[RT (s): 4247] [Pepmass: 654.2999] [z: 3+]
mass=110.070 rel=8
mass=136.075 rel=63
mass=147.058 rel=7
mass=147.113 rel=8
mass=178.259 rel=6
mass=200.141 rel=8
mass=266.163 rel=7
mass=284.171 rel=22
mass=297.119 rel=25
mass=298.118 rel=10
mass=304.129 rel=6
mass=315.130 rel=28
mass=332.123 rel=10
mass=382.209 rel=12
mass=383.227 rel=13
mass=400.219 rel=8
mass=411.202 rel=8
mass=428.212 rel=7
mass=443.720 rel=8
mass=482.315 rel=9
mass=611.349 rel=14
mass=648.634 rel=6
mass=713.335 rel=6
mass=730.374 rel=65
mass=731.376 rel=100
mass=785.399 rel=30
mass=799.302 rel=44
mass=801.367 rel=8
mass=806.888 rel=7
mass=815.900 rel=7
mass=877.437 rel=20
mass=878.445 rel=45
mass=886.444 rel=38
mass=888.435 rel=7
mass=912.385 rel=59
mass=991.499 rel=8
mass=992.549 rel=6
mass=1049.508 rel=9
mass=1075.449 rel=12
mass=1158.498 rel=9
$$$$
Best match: AD[-18.0106]YESHNLYTC[+71.0371]EVVHK, probability 20%; alternatively ADYE[-18.0106]SHNLYTC[+71.0371]EVVHK, probability 10%; alternatively ADYES[-18.0106]HNLYTC[+71.0371]EVVHK, probability 10%
Measured neutral mass: 1959.878 Da
Matched peaks (first sequence): {"147.113": "y1", "284.171": "y2", "482.315": "y4", "611.349": "y5", "785.399": "y6", "886.444": "y7", "443.720": "y7^2", "1049.508": "y8", "332.123": "b3", "799.302": "b7", "912.385": "b8", "1075.449": "b9", "266.163": "y2-H2O", "1158.498": "b10-H2O", "304.129": "a3", "110.070": "imm. H", "136.075": "imm. Y"}

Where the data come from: Conditions of this sample: organism: Saccharomyces cerevisiae. The peptides come from proteins digested with trypsin. Fragmentation type: HCD.